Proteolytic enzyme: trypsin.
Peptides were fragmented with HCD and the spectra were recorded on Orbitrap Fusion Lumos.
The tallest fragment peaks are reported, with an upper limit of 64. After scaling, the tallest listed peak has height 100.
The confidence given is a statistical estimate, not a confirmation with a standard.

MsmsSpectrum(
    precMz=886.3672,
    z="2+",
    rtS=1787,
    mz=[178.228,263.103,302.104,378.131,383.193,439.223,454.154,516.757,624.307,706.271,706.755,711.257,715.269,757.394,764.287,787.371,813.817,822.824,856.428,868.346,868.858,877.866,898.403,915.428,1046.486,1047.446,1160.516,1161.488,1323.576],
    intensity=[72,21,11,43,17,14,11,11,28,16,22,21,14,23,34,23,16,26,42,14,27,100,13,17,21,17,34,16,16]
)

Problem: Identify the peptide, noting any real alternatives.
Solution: FDDAYNMQYGQYEK [very strong, 99%]

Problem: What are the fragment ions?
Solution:
p-NH3^2+	877.866
b3	378.131
y9	1160.516
y5	624.307
y6	787.371
b2	263.103
y7	915.428
y10	1323.576
y3	439.223
y7-NH3	898.403
internal-DDA	302.104

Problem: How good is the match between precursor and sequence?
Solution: Using the theoretical m/z of 886.3671, one obtains an error of +0.2 ppm.